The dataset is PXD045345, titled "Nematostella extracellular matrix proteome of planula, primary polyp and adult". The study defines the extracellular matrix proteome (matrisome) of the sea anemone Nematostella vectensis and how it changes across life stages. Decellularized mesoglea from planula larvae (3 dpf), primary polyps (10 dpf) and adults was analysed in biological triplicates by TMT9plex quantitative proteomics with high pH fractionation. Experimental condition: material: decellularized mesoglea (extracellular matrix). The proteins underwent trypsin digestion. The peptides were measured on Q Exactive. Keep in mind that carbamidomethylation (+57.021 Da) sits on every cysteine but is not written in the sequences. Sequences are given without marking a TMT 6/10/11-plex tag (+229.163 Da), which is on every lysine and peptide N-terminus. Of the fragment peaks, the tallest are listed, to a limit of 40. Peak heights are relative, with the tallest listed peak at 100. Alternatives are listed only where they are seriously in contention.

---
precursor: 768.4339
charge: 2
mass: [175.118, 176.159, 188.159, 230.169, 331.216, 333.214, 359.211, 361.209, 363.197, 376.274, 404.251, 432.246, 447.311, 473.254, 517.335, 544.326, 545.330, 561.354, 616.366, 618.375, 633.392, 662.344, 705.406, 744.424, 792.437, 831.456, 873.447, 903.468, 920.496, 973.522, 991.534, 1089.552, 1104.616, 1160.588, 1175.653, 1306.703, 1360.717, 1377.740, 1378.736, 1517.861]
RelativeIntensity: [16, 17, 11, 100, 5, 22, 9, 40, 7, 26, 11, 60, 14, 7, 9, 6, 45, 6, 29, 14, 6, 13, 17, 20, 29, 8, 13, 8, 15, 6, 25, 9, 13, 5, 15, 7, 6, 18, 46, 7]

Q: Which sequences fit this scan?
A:
1. MALAQSSGNAK (confident)

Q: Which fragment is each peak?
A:
| m/z | ion |
|---|---|
| 376.274 | y1 |
| 447.311 | y2 |
| 561.354 | y3 |
| 618.375 | y4 |
| 705.406 | y5 |
| 792.437 | y6 |
| 920.496 | y7 |
| 991.534 | y8 |
| 1104.616 | y9 |
| 1175.653 | y10 |
| 361.209 | b1 |
| 432.246 | b2 |
| 545.330 | b3 |
| 616.366 | b4 |
| 744.424 | b5 |
| 831.456 | b6 |
| 1089.552 | b9 |
| 1160.588 | b10 |
| 544.326 | y3-NH3 |
| 903.468 | y7-NH3 |
| 973.522 | y8-H2O |
| 333.214 | a1 |
| 404.251 | a2 |
| 517.335 | a3 |
| 230.169 | cleaved tag |